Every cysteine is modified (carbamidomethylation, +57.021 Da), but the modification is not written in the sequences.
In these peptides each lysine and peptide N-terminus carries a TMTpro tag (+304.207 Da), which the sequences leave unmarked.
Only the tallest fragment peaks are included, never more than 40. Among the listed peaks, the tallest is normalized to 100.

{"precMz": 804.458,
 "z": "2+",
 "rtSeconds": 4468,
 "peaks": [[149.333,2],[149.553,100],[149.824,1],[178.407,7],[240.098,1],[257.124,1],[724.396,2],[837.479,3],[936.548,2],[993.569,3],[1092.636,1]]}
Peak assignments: 724.396 (b4) | 837.479 (b5 +L) | 936.548 (b6 +V) | 993.569 (b7 +G) | 1092.636 (b8 +V)
Candidate: FANSLVGVQQQL
ID confidence: fairly confident, 90%
PTMs: only the fixed ones
Formula: C66[13C]7H119N17[15N]2O21
Theoretical neutral mass: 1606.9003 Da
Species: Homo sapiens
Measured neutral mass: 1606.901 Da
Cleavage: one end was not made by the enzyme
Residues the ladder does not order: F1-S4, Q9-L12

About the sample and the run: Sample species: Homo sapiens. Recorded for this sample: strain: HCT116; material: cell lysate; extract: soluble fraction after 48-58 °C heat gradient; multiplexed treatments: water control, O-acetyl-ADP-ribose, ADP-ribose, nicotinamide, NAD, AMP (1 mM each). Cleavage enzyme: trypsin. Instrument: Orbitrap Fusion Lumos, HCD.